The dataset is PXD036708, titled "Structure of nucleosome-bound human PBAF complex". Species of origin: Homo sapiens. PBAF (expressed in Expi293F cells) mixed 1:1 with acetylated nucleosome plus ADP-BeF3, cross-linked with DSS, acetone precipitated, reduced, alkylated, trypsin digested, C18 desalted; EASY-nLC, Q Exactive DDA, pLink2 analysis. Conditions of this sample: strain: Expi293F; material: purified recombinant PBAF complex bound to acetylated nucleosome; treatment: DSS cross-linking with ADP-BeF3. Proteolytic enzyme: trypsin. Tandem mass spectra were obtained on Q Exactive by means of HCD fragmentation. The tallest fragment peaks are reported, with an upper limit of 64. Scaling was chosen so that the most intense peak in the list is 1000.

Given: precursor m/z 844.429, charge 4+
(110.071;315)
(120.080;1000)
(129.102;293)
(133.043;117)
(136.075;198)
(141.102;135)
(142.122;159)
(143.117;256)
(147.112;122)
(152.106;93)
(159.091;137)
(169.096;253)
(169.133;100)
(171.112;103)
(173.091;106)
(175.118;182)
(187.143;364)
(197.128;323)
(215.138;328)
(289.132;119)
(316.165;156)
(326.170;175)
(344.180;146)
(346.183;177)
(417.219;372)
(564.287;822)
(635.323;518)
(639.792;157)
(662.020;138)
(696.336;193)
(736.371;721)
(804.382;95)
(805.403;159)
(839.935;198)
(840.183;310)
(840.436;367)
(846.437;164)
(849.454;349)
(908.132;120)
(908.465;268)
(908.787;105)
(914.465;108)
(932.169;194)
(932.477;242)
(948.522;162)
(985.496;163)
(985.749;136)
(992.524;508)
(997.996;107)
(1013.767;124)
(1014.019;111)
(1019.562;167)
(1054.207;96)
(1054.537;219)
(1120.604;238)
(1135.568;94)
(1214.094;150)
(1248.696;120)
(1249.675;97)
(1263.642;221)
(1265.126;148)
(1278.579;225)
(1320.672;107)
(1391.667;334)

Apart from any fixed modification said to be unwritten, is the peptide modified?
Yes. On the peptide: carbamidomethylation on C17.

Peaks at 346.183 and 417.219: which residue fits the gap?
The residue mass of alanine (A) is 71.037, which matches the gap of 71.036.

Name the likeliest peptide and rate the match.
  LTELMFEHYNIPAFFLC(cam)KTAVLTAFANGR | 99%

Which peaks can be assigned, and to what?
110.071 -> immonium H, 120.080 -> immonium F, 133.043 -> immonium C(cam), 136.075 -> immonium Y, 141.102 -> int PA-CO, 143.117 -> int AV-CO, 169.096 -> int PA, 171.112 -> int AV, 173.091 -> int TA, 175.118 -> y1+, 187.143 -> a2+, 197.128 -> b2-H2O+, 215.138 -> b2+, 289.132 -> int C(cam)K, 316.165 -> int PAF, 326.170 -> b3-H2O+, 344.180 -> b3+, 346.183 -> y3+, 417.219 -> y4+, 564.287 -> y5+, 635.323 -> y6+, 639.792 -> b10++, 662.020 -> y18+++, 696.336 -> b11++, 736.371 -> y7+, 839.935 -> p-H2O++++, 840.183 -> p-H2O++++ isotope, 840.436 -> p-H2O++++ 2nd isotope, 849.454 -> y8+, 948.522 -> y9+, 992.524 -> y18++, 1019.562 -> y10+, 1120.604 -> y11+, 1214.094 -> b20++, 1248.696 -> y12+, 1278.579 -> b10+, 1320.672 -> y23++, 1391.667 -> b11+

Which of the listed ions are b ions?
b2, b3, b10, b11 and b20.

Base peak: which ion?
It is immonium F at m/z 120.080: the immonium ion of phenylalanine.